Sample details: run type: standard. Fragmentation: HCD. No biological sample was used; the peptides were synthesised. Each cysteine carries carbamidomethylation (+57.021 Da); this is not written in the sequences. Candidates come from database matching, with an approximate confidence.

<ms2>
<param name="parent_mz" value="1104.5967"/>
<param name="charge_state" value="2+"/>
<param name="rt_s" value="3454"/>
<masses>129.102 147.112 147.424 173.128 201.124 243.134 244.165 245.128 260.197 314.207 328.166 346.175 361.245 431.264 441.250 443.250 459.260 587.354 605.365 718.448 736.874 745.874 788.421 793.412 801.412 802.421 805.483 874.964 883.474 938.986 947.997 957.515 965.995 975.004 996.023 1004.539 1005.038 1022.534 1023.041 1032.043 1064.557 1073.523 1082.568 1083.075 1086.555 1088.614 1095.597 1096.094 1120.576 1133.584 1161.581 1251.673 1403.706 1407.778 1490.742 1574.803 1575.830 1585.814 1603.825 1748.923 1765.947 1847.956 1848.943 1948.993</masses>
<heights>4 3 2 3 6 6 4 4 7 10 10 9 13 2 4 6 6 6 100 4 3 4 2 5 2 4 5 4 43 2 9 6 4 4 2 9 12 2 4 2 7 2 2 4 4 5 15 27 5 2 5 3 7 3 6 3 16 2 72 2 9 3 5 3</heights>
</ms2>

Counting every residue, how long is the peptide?
18 residues long.

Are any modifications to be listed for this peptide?
Nope.

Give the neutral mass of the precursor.
With 1.00728 as the proton mass, (m/z − 1.00728) × 2 = 2207.179 Da.

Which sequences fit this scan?
SILEPNFRYPWSIPFTLK (0.99)

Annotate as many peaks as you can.
147.112 (y_1); 260.197 (y_2); 361.245 (y_3); 605.365 (y_5); 718.448 (y_6); 805.483 (y_7); 1088.614 (y_9); 1251.673 (y_10); 1407.778 (y_11); 1765.947 (y_14); 883.474 (y_14^2); 947.997 (y_15^2); 1004.539 (y_16^2); 201.124 (b_2); 314.207 (b_3); 443.250 (b_4); 801.412 (b_7); 957.515 (b_8); 1120.576 (b_9); 1403.706 (b_11); 1490.742 (b_12); 745.874 (b_12^2); 1603.825 (b_13); 802.421 (b_13^2); 1847.956 (b_15); 1948.993 (b_16); 975.004 (b_16^2); 129.102 (y_1-H2O); 587.354 (y_5-H2O); 1748.923 (y_14-NH3); 874.964 (y_14-NH3^2); 938.986 (y_15-H2O^2); 996.023 (y_16-NH3^2); 736.874 (b_12-H2O^2); 1585.814 (b_13-H2O); 793.412 (b_13-H2O^2); 965.995 (b_16-H2O^2); 1022.534 (b_17-H2O^2); 173.128 (a_2); 1575.830 (a_13); 1095.597 (parent-H2O^2); 243.134 (int LE); 245.128 (int PF); 328.166 (int PFT-H2O); 346.175 (int PFT); 459.260 (int IPFT); 1005.038 (y_16^2+i); 1023.041 (b_17-H2O^2+i); 1096.094 (parent-H2O^2+i)

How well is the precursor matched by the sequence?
+0.4 ppm, based on a calculated m/z of 1104.5962.

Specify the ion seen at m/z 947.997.
m/z 947.997 is due to y_15^2, that is, the last 15 residues (EPNFRYPWSIPFTLK), charge 2+.

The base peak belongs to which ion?
m/z 605.365 is due to y_5, that is, the last 5 residues (PFTLK), charge 1+.

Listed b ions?
b2, b3, b4, b7, b8, b9, b11, b12, b13, b15 and b16.